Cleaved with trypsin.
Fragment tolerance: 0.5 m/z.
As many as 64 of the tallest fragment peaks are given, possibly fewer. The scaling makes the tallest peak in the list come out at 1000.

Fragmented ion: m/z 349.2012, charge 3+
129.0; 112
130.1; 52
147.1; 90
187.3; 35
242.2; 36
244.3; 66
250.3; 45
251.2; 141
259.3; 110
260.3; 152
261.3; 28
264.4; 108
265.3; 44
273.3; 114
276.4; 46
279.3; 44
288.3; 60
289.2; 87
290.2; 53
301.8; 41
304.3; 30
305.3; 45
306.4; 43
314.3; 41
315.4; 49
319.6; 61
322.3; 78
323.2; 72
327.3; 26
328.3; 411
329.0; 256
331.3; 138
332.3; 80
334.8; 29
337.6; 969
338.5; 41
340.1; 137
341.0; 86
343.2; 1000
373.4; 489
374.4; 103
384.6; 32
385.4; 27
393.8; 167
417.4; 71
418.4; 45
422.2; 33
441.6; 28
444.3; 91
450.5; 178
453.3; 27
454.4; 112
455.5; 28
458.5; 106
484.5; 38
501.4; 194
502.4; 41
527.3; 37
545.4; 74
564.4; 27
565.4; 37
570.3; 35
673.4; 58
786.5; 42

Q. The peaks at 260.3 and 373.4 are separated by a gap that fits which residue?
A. Observed 113.1, residue mass 113.1, matched to leucine or isoleucine (L/I).

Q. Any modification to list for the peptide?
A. No modification to report.

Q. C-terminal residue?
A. It is lysine (K).

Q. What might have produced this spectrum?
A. KADETQILK
Assignment confidence: 99%

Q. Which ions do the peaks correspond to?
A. 343.2 -> prec-18^3; 337.6 -> b6^2; 373.4 -> y3; 328.3 -> b6-18^2; 501.4 -> y4; 450.5 -> b8^2 or y8-18^2; 393.8 -> b7^2; 260.3 -> y2; 251.2 -> y4^2; 273.3 -> b5^2; 264.4 -> b5-18^2; 374.4 -> y3+i; 444.3 -> b4; 147.1 -> y1; 545.4 -> b5; 673.4 -> b6; 315.4 -> b3; 786.5 -> b7; 301.8 -> y5^2; 502.4 -> y4+i; 527.3 -> b5-18